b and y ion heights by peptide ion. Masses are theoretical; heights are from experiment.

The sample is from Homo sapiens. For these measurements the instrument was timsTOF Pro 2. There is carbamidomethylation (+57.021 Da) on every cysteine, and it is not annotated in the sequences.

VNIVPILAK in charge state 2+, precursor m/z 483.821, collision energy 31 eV
#1 327.20=449 "b3"
#2 331.23=220 "y3"
#3 426.27=169 "b4"
#4 444.32=310 "y4"
#5 541.37=999 "y5"
#6 640.44=335 "y6"
#7 753.52=338 "y7"
#8 867.57=319 "y8"

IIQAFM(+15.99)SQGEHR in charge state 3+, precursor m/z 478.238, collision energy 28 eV
#1 312.18=651 "y2"
#2 357.17=999 "y6^2"
#3 498.24=651 "y4"
#4 539.74=850 "y9^2"
#5 626.30=989 "y5"
#6 660.31=686 "y11^2"
#7 713.33=118 "y6"
#8 860.37=733 "y7"
#9 1007.44=651 "y8"

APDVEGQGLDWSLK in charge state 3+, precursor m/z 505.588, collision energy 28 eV
#1 284.12=577 "b3"
#2 347.23=274 "y3"
#3 381.21=72 "y6^2"
#4 383.19=287 "b4"
#5 512.24=221 "b5"
#6 533.31=425 "y4"
#7 569.26=397 "b6"
#8 648.34=999 "y5"
#9 754.34=473 "b8"
#10 761.42=511 "y6"
#11 818.44=419 "y7"
#12 946.50=340 "y8"

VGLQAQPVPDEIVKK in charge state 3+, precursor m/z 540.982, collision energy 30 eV
#1 244.18=622 "y4^2"
#2 275.21=310 "y2"
#3 374.28=495 "y3"
#4 398.24=266 "b4"
#5 414.74=371 "y7^2"
#6 469.28=455 "b5"
#7 487.36=246 "y4"
#8 512.81=440 "y9^2"
#9 597.34=808 "b6"
#10 612.35=252 "y11^2"
#11 616.40=744 "y5"
#12 676.38=342 "y12^2"
#13 694.39=472 "b7"
#14 731.43=304 "y6"
#15 761.44=423 "y14^2"
#16 793.46=348 "b8"
#17 828.48=999 "y7"
#18 927.55=295 "y8"
#19 1024.60=382 "y9"
#20 1152.66=362 "y10"

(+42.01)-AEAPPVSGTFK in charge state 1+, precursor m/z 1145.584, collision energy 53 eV
#1 411.19=611 "b4"
#2 452.25=542 "y4"
#3 539.28=999 "y5"
#4 735.40=462 "y7"
#5 832.46=487 "y8"
#6 903.49=348 "y9"

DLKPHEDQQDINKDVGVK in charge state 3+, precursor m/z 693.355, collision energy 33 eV
#1 303.20=503 "y3"
#2 402.27=399 "y4"
#3 436.76=496 "y8^2"
#4 454.27=325 "b4"
#5 494.28=309 "y9^2"
#6 517.30=345 "y5"
#7 546.26=362 "b9^2"
#8 558.31=339 "y10^2"
#9 591.32=627 "b5"
#10 603.77=647 "b10^2"
#11 622.34=493 "y11^2"
#12 645.39=476 "y6"
#13 717.34=570 "b12^2"
#14 720.37=412 "b6"
#15 759.44=322 "y7"
#16 781.38=319 "b13^2"
#17 812.90=463 "y14^2"
#18 835.39=178 "b7"
#19 838.90=999 "b14^2"
#20 861.43=919 "y15^2"
#21 872.52=285 "y8"
#22 925.47=375 "y16^2"
#23 966.48=221 "b17^2"
#24 987.55=362 "y9"
#25 1206.54=359 "b10"
#26 1358.69=154 "y12"

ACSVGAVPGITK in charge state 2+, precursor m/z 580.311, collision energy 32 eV
#1 232.08=522 "b2"
#2 361.24=990 "y3"
#3 418.18=509 "b4"
#4 515.32=999 "y5"
#5 546.23=426 "b6"
#6 614.39=197 "y6"
#7 645.30=192 "b7"
#8 685.42=275 "y7"
#9 742.36=105 "b8"
#10 742.45=674 "y8"
#11 841.51=431 "y9"
#12 912.46=160 "b10"
#13 928.55=637 "y10"

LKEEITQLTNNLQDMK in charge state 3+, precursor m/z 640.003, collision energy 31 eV
#1 371.23=495 "b3"
#2 393.18=311 "y3"
#3 421.73=537 "b7^2"
#4 478.28=371 "b8^2"
#5 482.23=724 "y8^2"
#6 500.27=347 "b4"
#7 521.24=389 "y4"
#8 528.80=492 "b9^2"
#9 538.77=462 "y9^2"
#10 613.36=281 "b5"
#11 634.32=999 "y5"
#12 714.40=257 "b6"
#13 748.37=513 "y6"
#14 820.93=293 "b14^2"
#15 842.46=208 "b7"
#16 862.41=797 "y7"
#17 902.96=395 "y15^2"
#18 955.55=447 "b8"
#19 963.46=377 "y8"
#20 1056.59=229 "b9"
#21 1076.54=250 "y9"
#22 1170.64=377 "b10"

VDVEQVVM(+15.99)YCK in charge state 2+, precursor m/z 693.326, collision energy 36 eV
#1 215.10=498 "b2"
#2 314.17=756 "b3"
#3 443.21=352 "b4"
#4 470.21=505 "y3"
#5 571.27=999 "b5"
#6 617.24=756 "y4"
#7 670.34=520 "b6"
#8 716.31=699 "y5"
#9 769.41=595 "b7"
#10 815.38=303 "y6"
#11 916.44=352 "b8"
#12 943.44=326 "y7"
#13 1072.48=576 "y8"

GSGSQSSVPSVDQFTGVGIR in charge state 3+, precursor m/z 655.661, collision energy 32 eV
#1 288.20=568 "y2"
#2 345.22=509 "y3"
#3 375.22=390 "y7^2"
#4 417.17=537 "b5"
#5 444.29=453 "y4"
#6 501.31=290 "y5"
#7 591.24=484 "b7"
#8 602.36=999 "y6"
#9 638.34=34 "y12^2"
#10 690.31=528 "b8"
#11 749.43=684 "y7"
#12 874.39=418 "b10"
#13 877.49=446 "y8"
#14 973.46=297 "b11"
#15 992.52=518 "y9"
#16 1216.54=397 "b13"